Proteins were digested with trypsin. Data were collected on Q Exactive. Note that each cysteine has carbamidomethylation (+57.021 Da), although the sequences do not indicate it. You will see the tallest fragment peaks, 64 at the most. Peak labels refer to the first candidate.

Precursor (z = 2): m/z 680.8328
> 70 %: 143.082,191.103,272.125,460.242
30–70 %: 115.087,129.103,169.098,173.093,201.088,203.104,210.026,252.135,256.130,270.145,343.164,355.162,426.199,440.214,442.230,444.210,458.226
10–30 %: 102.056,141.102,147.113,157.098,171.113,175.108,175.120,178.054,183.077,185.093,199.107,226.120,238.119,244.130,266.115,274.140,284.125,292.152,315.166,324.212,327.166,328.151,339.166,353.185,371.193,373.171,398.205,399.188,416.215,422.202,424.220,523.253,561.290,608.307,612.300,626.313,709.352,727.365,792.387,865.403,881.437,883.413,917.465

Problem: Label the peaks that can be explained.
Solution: 191.103 -> y(2) +TA, 292.152 -> y(3) +T, 460.242 -> y(5) +PA, 561.290 -> y(6) +T, 917.465 -> y(10), 143.082 -> b(2) +AA, 272.125 -> b(3) +E, 343.164 -> b(4) +A, 444.210 -> b(5) +T, 612.300 -> b(7) +PA, 173.093 -> y(2)-H2O, 274.140 -> y(3)-H2O, 442.230 -> y(5)-H2O, 426.199 -> b(5)-H2O, 523.253 -> b(6)-H2O, 883.413 -> b(10)-H2O, 115.087 -> a(2), 244.130 -> a(3), 315.166 -> a(4), 416.215 -> a(5), 141.102 -> internal PA-CO, 169.098 -> internal PA, 171.113 -> internal TP-CO, 175.108 -> internal TT-CO, 183.077 -> internal AE-H2O, 185.093 -> internal TT-H2O, 199.107 -> internal TP, 201.088 -> internal AE, 203.104 -> internal TT, 238.119 -> internal PAS-H2O, 252.135 -> internal ATP-H2O, 256.130 -> internal PAS, 270.145 -> internal ATP, 371.193 -> internal TTPA, 373.171 -> internal AEAT, 399.188 -> internal EATP, 458.226 -> internal PASTT, 102.056 -> immonium E

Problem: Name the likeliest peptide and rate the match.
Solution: AAEATPASTTPATTA [0.99]

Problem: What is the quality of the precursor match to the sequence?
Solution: Using the theoretical m/z of 680.8332, one obtains an error of -0.5 ppm.

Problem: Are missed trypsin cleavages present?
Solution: No.

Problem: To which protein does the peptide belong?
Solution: RRM domain-containing protein (FUG_LOCUS187932, A0A4U9F0N5, Gibberella zeae), residues 385 to 399.